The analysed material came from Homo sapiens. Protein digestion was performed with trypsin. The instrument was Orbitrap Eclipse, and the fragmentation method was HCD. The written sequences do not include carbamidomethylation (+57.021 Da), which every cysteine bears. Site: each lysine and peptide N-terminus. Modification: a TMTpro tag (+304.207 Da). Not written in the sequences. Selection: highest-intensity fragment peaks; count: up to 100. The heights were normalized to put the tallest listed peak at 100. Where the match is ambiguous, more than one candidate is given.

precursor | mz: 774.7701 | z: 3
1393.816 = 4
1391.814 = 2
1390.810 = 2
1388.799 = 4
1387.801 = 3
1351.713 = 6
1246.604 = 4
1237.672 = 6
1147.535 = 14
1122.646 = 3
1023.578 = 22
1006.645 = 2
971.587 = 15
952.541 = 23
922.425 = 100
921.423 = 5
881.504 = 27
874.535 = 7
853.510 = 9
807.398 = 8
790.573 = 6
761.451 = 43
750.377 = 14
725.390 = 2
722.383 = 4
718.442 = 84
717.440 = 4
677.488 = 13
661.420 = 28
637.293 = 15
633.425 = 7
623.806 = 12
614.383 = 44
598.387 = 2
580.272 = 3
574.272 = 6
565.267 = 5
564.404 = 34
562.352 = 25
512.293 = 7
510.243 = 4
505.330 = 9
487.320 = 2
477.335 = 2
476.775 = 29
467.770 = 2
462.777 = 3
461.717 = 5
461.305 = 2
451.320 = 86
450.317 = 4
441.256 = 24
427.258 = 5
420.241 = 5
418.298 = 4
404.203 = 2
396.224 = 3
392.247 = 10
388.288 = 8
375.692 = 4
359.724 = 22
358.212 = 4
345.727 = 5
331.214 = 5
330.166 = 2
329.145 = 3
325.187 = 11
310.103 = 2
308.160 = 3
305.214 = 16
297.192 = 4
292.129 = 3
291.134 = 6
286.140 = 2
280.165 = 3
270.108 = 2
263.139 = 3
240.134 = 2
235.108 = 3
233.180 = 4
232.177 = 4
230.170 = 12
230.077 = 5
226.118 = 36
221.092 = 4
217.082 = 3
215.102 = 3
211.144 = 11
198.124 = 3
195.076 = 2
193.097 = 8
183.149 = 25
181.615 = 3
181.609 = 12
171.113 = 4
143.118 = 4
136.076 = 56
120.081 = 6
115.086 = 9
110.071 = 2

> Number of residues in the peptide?
Number of residues: 16.

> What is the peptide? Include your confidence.
SLGVGYAAVDNPIFYK
Assignment confidence: very strong

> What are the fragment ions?
y1 = 451.320, y2 = 614.383, y3 = 761.451, y4 = 874.535, y5 = 971.587, b1 = 392.247, b2 = 505.330, b3 = 562.352, b4 = 661.420, b5 = 718.442, b6 = 881.504, b7 = 952.541, b8 = 1023.578, b9 = 1122.646, b10 = 1237.672, b11 = 1351.713, b2-H2O = 487.320, a2 = 477.335, a4 = 633.425, a6 = 853.510, int(LG-CO) = 143.118, int(LG) = 171.113, int(PI-CO) = 183.149, int(GY-CO) = 193.097, int(PI) = 211.144, int(VD) = 215.102, int(GY) = 221.092, int(DN) = 230.077, int(YA) = 235.108, int(AVD) = 286.140, int(GYA) = 292.129, int(NPI) = 325.187, int(VDN) = 329.145, int(PIF) = 358.212, imm F = 120.081, imm Y = 136.076, whole tag = 305.214

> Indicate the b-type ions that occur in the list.
b1, b2, b3, b4, b5, b6, b7, b8, b9, b10 and b11.

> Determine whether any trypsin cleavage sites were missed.
Zero missed sites.

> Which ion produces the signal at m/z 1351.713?
At m/z 1351.713: b11, corresponding to the first 11 residues (SLGVGYAAVDN), charge 1+.